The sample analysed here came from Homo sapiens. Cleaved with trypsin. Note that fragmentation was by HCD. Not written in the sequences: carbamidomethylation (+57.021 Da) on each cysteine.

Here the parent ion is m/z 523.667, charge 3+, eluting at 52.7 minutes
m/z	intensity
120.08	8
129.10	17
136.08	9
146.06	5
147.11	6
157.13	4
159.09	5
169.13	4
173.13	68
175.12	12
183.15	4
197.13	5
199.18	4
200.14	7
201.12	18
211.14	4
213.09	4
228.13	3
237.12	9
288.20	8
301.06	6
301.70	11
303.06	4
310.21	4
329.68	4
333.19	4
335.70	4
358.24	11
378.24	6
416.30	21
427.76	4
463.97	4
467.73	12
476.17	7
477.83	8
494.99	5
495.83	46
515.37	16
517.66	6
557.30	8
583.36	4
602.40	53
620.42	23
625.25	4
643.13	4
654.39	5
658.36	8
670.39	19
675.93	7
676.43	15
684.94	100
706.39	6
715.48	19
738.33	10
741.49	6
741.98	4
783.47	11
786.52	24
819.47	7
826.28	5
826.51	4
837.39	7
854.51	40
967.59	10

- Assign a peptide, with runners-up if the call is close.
  - SLEARIIALSVKIR (prob. 0.99)

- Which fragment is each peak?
  y1+ (175.12); y2+ (288.20); y3+ (416.30); y4+ (515.37); y5+ (602.40); y5++ (301.70); y6+ (715.48); y6++ (358.24); y7+ (786.52); y11++ (620.42); y12++ (684.94); b2+ (201.12); b5+ (557.30); b6+ (670.39); b6++ (335.70); b7+ (783.47); b8+ (854.51); b8++ (427.76); b9+ (967.59); y3-NH3++ (200.14); y12-H2O++ (675.93); y12-NH3++ (676.43); a2+ (173.13); a8+ (826.51); precursor-H2O+++ (517.66)